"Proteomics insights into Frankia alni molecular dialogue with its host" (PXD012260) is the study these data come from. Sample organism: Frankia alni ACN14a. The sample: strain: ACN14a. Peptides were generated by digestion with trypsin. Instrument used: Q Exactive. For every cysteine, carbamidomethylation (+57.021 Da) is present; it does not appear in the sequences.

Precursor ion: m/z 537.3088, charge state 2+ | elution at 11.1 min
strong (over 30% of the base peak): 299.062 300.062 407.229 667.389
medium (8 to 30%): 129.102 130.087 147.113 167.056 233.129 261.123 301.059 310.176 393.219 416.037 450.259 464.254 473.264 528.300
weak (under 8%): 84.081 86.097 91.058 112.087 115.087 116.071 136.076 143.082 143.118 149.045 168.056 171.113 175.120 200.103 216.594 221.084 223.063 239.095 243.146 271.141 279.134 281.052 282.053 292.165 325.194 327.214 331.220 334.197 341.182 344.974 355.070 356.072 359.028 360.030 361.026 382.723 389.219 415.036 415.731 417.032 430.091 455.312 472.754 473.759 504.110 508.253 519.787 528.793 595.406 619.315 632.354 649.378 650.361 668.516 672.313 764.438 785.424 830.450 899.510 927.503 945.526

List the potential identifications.
* GLRKPDPYK	confident, 99%

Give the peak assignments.
147.11: y1
310.18: y2
407.23: y3
171.11: b2
327.21: b3
455.31: b4
667.39: b6
334.20: b6 2+
764.44: b7
382.72: b7 2+
927.50: b8
464.25: b8 2+
129.10: y1-H2O
130.09: y1-NH3
292.17: y2-H2O
389.22: y3-H2O
649.38: b6-H2O
650.36: b6-NH3
325.19: b6-H2O 2+
143.12: a2
899.51: a8
528.30: parent-H2O 2+
528.79: parent-NH3 2+
233.13: PY-CO internal
261.12: PY internal
341.18: KPD internal
84.08: imm K-NH3
86.10: imm L/I
112.09: imm R-NH3
136.08: imm Y

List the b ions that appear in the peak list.
b2, b3, b4, b6, b7 and b8.

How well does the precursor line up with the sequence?
The m/z should be 537.3087 in theory, so the error is +0.1 ppm.

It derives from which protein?
Large ribosomal subunit protein uL6 (rplF, Q0RRQ6), residues 150 to 158.